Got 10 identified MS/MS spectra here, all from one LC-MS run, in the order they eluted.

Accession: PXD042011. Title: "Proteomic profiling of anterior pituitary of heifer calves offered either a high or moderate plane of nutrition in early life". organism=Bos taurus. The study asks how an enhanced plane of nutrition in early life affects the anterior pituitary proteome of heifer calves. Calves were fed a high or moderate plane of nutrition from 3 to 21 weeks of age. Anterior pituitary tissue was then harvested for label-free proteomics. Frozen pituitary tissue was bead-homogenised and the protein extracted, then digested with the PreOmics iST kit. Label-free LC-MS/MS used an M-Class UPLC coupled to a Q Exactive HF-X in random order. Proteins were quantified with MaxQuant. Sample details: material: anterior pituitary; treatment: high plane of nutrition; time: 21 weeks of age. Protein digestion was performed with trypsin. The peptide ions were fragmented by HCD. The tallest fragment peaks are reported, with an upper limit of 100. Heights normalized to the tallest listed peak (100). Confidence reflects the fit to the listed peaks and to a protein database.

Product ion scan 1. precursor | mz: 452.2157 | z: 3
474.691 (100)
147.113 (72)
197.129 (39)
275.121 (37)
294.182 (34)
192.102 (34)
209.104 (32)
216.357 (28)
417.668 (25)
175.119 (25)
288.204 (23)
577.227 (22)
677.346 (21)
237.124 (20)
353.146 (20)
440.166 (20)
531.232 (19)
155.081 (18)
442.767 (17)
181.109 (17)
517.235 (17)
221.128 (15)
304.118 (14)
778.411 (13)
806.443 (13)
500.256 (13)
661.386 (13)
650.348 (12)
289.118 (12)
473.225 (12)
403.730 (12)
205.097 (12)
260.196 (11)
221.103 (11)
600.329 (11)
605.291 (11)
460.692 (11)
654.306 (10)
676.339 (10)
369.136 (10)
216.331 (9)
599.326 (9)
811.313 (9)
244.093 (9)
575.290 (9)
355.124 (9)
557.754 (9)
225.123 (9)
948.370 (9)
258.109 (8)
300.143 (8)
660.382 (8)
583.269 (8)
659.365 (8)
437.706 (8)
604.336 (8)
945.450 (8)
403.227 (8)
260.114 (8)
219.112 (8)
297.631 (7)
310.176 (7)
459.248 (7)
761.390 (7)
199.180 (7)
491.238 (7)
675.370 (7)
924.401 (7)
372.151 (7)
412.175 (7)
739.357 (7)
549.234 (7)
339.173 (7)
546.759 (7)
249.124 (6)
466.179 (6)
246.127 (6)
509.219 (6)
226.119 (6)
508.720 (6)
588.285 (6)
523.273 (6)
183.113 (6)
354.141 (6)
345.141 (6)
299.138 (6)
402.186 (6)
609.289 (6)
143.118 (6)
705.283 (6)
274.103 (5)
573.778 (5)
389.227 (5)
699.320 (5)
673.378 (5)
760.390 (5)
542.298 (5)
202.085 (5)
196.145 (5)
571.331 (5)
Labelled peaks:
y1	147.113
y2	294.182
y5	650.348
y6	778.411
y9²⁺	573.778
y10²⁺	609.289
b2	209.104
b3	369.136
b4	440.166
b5	577.227
b5²⁺	289.118
b6	705.283
b6²⁺	353.146
b7²⁺	417.668
b8	948.370
b8²⁺	474.691
b9²⁺	531.232
y6-H2O	760.390
y6-NH3	761.390
b8-NH3²⁺	466.179
a2	181.109
a4	412.175
a5	549.234
internal-QEN-H2O	354.141
internal-QEN	372.151
Candidates:
1. HAC[Carbamidomethyl]AHQENIFK: confident, 99%
Modifications: carbamidomethylation on C3
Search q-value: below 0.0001

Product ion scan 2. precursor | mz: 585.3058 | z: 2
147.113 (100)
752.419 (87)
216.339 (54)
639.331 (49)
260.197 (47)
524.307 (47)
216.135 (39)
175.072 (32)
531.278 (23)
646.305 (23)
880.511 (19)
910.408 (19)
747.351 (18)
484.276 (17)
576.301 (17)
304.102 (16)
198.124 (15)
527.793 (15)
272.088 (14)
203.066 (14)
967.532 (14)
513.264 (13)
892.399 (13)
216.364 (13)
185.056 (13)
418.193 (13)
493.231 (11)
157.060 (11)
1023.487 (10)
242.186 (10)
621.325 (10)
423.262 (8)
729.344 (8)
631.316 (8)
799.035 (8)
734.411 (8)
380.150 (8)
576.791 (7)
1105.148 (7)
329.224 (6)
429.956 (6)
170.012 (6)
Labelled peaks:
y1	147.113
y2	260.197
y3	423.262
y4	524.307
y5	639.331
y6	752.419
y7	880.511
y8²⁺	484.276
y9²⁺	527.793
b2	203.066
b4	418.193
b5	531.278
b6	646.305
b7	747.351
b8	910.408
b9	1023.487
y2-H2O	242.186
y5-H2O	621.325
y6-H2O	734.411
b2-H2O	185.056
b3-H2O	272.088
b5-H2O	513.264
b7-H2O	729.344
b8-H2O	892.399
a2	175.072
parent-H2O²⁺	576.301
parent-NH3²⁺	576.791
internal-SK-H2O	198.124
internal-SK	216.135
internal-IDTY	493.231
Candidates:
1. DSSKIDTYLK: confident, 99%
Modifications: none
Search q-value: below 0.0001

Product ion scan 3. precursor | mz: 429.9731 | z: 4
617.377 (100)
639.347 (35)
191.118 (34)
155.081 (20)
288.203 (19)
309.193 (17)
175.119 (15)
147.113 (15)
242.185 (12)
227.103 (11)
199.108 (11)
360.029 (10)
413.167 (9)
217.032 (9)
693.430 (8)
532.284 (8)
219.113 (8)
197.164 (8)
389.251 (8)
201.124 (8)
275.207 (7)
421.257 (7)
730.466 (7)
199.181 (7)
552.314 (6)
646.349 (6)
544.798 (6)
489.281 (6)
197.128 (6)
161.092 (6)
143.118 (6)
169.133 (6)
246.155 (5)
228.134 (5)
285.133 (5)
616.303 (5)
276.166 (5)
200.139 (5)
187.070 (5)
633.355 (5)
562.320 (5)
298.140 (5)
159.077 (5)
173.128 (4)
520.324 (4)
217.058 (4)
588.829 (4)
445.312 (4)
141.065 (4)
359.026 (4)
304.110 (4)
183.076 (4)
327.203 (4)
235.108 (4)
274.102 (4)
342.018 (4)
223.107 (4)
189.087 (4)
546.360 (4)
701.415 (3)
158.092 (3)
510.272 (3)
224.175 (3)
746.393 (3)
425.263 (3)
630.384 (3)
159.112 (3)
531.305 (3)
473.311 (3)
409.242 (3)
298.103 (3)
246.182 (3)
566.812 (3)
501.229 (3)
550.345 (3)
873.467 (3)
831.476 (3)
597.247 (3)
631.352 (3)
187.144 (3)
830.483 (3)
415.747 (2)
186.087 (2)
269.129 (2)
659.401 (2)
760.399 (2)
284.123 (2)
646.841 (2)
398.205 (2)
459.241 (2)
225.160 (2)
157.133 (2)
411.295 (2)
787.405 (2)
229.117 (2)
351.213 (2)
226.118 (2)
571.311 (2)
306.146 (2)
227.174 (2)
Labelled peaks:
y1	147.113
y2	275.207
y4	445.312
y5	546.360
y6	693.430
y7	830.483
y7²⁺	415.747
y8²⁺	489.281
y10²⁺	588.829
y11²⁺	646.349
b3	226.118
y9-NH3²⁺	544.798
Candidates:
1. AGPEADAQFHFTGIKK: probable, 90%
Modifications: none
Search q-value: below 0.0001

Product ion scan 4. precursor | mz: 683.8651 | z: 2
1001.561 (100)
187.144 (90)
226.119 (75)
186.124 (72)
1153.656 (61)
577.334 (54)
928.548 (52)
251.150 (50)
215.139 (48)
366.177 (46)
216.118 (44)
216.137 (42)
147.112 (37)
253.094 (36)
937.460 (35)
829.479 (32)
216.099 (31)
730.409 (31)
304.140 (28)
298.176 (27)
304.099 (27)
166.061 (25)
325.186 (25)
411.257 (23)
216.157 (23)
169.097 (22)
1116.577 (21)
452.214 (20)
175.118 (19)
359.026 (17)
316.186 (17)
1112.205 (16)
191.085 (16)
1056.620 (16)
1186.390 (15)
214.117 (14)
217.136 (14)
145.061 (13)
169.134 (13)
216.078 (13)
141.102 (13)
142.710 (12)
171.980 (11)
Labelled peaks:
y1	175.118
y10	1001.561
y11	1116.577
b2	251.150
b3	366.177
Candidates:
1. IHDPAGALQAAFR: probable, 90%
Modifications: none
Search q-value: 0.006

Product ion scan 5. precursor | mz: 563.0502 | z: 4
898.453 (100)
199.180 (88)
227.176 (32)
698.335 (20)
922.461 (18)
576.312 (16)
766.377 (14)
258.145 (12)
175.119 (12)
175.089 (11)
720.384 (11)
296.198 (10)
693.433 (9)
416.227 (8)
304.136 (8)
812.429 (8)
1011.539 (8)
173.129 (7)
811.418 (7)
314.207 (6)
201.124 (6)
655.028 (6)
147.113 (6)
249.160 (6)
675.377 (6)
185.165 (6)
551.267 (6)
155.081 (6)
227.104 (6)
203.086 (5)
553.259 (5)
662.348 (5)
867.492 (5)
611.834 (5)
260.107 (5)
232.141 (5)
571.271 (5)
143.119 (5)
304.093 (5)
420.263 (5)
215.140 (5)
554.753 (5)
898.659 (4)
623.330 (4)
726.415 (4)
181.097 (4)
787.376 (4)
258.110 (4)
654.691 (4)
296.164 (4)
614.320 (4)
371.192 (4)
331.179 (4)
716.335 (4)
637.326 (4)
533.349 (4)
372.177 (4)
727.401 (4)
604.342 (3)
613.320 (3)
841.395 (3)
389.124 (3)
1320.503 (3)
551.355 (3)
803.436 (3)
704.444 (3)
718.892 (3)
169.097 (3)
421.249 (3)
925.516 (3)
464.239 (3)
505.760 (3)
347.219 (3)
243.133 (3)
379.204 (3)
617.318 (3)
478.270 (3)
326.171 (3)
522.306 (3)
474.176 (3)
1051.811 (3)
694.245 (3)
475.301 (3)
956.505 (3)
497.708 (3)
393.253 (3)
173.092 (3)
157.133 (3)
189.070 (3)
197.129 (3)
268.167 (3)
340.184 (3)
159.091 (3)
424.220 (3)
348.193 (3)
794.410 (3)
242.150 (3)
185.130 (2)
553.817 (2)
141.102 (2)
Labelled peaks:
y1	175.119
y4	475.301
y5	604.342
y6	675.377
y7	812.429
y8	925.516
y10²⁺	576.312
y11²⁺	611.834
y12²⁺	662.348
y13²⁺	718.892
b5	571.271
b3-H2O	296.164
b4-H2O	424.220
b5-H2O	553.259
a2	173.092
Candidates:
1. EALQELELTAPELHAEATKR: probable, 90%
Modifications: none
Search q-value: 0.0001
Probable co-eluting peptide: AMGVEDFISR/2 at m/z 562.77, with b2 203.086, b3 260.107, y4 522.306, y5 637.326, y6 766.377, y8 922.461

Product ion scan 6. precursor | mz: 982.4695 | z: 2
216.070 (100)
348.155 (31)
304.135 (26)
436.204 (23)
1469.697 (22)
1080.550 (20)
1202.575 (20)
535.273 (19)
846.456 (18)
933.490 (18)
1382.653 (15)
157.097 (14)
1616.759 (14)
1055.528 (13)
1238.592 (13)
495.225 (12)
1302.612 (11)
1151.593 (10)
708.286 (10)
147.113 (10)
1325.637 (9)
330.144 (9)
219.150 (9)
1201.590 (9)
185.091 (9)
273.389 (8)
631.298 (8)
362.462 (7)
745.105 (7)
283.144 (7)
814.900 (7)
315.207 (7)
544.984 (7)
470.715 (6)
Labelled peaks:
y1	147.113
y4	436.204
y5	535.273
y8	846.456
y9	933.490
y10	1080.550
y11	1151.593
y13	1325.637
y14	1382.653
y15	1469.697
y16	1616.759
b2	185.091
b3	348.155
b4	495.225
b3-H2O	330.144
b7-H2O	708.286
a2	157.097
Candidates:
1. SPYFSGSSAFSPTIVSSDK: confident, 99%
Modifications: none
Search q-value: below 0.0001

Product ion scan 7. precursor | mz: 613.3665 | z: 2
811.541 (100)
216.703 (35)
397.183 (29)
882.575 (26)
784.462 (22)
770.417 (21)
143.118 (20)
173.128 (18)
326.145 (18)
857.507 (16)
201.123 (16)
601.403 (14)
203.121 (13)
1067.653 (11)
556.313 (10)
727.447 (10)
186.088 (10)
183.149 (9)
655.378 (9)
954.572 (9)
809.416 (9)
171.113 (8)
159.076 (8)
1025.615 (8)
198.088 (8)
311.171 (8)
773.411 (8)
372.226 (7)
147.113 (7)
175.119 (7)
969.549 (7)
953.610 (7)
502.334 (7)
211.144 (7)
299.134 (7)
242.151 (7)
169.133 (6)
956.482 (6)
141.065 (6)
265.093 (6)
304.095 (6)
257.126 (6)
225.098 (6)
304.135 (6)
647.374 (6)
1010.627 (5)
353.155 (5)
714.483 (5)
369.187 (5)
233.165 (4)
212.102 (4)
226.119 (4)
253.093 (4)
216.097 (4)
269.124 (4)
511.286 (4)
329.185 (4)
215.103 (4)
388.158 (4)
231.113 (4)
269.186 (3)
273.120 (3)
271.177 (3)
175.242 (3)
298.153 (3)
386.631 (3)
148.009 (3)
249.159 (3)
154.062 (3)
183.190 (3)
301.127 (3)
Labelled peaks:
y1	175.119
y4	502.334
y5	601.403
y6	714.483
y7	811.541
y8	882.575
y9	953.610
y10	1010.627
y11	1067.653
b2	159.076
b3	216.097
b4	273.120
y2-NH3	271.177
b2-H2O	141.065
b3-H2O	198.088
b5-H2O	326.145
b6-H2O	397.183
internal-GGA	186.088
internal-GGAA	257.126
Candidates:
1. GTGGAAPIVTLLR: confident, 99%
Modifications: none
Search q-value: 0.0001

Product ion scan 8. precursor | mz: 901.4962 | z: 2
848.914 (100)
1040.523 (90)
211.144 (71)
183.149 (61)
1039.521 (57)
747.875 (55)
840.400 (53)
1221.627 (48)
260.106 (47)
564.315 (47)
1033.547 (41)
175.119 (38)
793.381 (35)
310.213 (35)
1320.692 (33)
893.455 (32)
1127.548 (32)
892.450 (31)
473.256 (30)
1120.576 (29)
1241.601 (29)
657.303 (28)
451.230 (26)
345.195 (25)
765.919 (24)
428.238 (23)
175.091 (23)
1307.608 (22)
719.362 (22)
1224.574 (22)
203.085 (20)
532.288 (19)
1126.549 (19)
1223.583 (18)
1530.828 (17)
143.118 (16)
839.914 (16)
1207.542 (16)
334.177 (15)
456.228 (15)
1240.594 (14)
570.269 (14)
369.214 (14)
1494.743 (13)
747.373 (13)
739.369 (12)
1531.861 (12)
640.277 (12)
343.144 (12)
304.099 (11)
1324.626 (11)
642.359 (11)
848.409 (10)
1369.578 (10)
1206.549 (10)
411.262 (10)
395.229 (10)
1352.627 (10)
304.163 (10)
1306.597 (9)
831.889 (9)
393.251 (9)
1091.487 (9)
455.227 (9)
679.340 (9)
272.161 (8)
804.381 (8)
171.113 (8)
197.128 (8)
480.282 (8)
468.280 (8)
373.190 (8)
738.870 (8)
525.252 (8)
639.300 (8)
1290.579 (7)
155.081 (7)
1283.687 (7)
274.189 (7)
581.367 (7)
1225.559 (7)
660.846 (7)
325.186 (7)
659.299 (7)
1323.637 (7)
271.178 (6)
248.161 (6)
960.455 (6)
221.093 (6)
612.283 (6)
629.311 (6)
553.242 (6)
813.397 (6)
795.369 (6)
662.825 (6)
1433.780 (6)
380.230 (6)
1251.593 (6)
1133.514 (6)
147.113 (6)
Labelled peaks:
y1	147.113
y2	248.161
y3	395.229
y4	532.288
y8	1033.547
y9	1120.576
y10	1221.627
y11	1320.692
y11²⁺	660.846
y12	1433.780
y13	1530.828
y13²⁺	765.919
b3	272.161
b4	369.214
b6	581.367
Candidates:
1. TGIPIVTSPYQIHFTK: probable, 90%
Modifications: none
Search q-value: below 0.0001

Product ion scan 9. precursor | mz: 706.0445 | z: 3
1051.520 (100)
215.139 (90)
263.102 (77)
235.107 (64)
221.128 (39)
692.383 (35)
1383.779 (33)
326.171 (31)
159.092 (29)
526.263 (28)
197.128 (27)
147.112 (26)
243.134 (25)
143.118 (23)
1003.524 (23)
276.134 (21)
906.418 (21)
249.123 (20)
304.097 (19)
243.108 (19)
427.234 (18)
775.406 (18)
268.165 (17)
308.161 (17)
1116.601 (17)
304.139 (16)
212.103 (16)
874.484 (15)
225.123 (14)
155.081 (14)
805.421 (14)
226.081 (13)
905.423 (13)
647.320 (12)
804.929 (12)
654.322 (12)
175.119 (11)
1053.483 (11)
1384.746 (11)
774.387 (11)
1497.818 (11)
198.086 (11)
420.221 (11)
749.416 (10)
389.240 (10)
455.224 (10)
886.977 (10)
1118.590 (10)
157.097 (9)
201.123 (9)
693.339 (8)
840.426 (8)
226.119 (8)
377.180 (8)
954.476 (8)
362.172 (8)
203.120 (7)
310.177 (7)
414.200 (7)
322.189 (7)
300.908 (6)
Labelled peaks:
y1	147.112
y3	389.240
y5	647.320
y6	775.406
y7	874.484
y8	1003.524
y9	1116.601
y12	1383.779
y12²⁺	692.383
y13	1497.818
y13²⁺	749.416
y15²⁺	886.977
b2	243.134
y14-NH3²⁺	804.929
b2-H2O	225.123
b3-H2O	326.171
a2	215.139
internal-PGL	268.165
internal-TFQ	377.180
Candidates:
1. ELTFQNPGLIEVKEELEK: confident, 99%
Modifications: none
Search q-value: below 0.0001
Probable co-eluting peptide: DFVPNSVSFSWK/2 at m/z 706.85, with b2 263.102, b3 362.172, y3 420.221, y5 654.322, y7 840.426, y9 1051.520

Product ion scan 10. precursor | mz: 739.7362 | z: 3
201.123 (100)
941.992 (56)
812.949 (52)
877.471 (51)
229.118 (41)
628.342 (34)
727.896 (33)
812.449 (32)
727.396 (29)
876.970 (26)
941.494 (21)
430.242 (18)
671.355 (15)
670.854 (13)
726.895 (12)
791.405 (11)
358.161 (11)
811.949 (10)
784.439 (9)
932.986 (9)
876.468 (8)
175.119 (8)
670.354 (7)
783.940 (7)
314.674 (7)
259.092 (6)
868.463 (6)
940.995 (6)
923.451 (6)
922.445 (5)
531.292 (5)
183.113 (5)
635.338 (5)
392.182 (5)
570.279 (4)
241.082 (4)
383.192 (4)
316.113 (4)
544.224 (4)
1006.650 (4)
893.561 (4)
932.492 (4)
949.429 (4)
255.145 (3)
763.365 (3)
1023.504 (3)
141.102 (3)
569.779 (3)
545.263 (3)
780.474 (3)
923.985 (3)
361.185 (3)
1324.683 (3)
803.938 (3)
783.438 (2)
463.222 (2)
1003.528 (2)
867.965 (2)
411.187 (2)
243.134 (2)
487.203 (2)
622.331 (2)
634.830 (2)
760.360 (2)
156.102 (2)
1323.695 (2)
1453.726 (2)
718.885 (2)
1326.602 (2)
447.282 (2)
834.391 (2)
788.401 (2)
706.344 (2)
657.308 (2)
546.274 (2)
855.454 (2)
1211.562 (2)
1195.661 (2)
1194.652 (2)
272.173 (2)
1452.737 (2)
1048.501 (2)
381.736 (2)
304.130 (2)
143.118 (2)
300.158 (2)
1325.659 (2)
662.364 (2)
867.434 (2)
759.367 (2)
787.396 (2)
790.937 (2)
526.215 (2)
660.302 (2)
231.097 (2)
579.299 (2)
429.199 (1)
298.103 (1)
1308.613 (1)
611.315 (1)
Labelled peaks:
y6	706.344
y7	763.365
y9	949.429
y10	1048.501
y11	1211.562
b7	780.474
b8	893.561
b8²⁺	447.282
b9	1006.650
y4-NH3	463.222
b7-H2O²⁺	381.736
Candidates:
1. RIAQPTLLLYVDAGPETMTK: probable, 90%
Modifications: none
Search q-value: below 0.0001